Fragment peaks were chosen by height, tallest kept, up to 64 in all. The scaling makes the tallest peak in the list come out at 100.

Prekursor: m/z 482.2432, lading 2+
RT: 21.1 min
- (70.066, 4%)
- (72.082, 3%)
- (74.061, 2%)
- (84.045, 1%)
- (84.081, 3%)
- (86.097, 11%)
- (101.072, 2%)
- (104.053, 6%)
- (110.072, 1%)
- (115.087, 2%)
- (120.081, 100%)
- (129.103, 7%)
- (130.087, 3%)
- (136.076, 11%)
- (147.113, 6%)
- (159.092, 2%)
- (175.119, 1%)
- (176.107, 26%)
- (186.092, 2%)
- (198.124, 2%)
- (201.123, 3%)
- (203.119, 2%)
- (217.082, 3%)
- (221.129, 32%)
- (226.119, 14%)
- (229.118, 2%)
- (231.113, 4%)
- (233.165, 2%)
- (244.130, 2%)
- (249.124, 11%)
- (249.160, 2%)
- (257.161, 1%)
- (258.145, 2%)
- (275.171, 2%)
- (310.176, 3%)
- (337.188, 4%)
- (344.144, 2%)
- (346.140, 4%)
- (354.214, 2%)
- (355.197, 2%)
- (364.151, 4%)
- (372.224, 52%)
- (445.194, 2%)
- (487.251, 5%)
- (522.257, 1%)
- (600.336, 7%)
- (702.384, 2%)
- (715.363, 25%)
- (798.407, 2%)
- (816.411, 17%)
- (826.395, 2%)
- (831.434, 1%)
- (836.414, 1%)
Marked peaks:
147.113: y1
275.171: y2
372.224: y3
487.251: y4
244.130: y4^2
600.336: y5
715.363: y6
816.411: y7
249.124: b2
364.151: b3
129.103: y1-H2O
130.087: y1-NH3
257.161: y2-H2O
258.145: y2-NH3
354.214: y3-H2O
355.197: y3-NH3
798.407: y7-H2O
231.113: b2-H2O
346.140: b3-H2O
221.129: a2
198.124: internal PQ-CO
201.123: internal DL-CO
217.082: internal TD
226.119: internal PQ
229.118: internal DL
344.144: internal DLD
445.194: internal TDLD
70.066: Imm-P
74.061: Imm-T
84.045: Imm-Q-NH3
84.081: Imm-K-NH3
86.097: Imm-L/I
101.072: Imm-Q
120.081: Imm-F
Best match: FTDLDPQK - very strong, 99%
Mods: none
Explained intensity: 82%
From protein: ABC transporter substrate-binding protein (GPY51_01635, A0A6L9JFS6)
Protein positions: 347-354
Organism: Photorhabdus laumondii
Order not shown by the fragments: none

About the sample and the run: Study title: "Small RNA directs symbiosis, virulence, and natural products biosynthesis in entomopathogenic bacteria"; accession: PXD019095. The biological source of the sample is Photorhabdus laumondii. Digestion protease: trypsin. Data acquired on Q Exactive.